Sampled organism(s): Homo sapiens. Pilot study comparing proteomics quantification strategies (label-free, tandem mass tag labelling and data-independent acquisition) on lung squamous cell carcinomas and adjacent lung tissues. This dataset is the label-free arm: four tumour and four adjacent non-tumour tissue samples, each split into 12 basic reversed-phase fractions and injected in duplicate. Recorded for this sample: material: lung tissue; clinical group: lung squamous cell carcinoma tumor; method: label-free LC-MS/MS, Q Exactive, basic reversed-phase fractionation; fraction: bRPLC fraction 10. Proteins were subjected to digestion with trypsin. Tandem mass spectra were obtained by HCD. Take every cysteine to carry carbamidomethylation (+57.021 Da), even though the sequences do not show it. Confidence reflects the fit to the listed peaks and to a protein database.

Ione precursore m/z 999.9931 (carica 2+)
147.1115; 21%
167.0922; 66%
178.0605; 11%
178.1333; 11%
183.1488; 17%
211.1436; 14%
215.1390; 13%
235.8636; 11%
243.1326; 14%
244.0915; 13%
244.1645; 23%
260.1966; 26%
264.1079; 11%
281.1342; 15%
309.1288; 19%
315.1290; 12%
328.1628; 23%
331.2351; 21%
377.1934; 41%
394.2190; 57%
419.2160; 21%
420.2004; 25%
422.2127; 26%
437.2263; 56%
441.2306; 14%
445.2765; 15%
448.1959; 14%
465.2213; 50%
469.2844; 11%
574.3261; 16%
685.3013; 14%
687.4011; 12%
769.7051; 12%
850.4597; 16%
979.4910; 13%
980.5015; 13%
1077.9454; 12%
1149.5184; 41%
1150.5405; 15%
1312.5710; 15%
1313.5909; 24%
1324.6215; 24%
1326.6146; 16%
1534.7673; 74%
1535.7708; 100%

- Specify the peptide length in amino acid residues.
  Its length is 17 residues.

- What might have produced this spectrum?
  [+42.0106]-LDGHPITEDEYLENALK (very likely)

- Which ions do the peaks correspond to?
  147.1115 (y1) | 260.1966 (y2) | 331.2351 (y3) | 445.2765 (y4) | 574.3261 (y5) | 687.4011 (y6) | 850.4597 (y7) | 979.4910 (y8) | 1324.6215 (y11) | 1534.7673 (y13) | 1149.5184 (b10) | 1312.5710 (b11) | 243.1326 (a2) | 315.1290 (internal ENA) | 441.2306 (internal PITE) | 685.3013 (internal PITEDE) | 980.5015 (y8 M+1) | 1535.7708 (y13 M+1)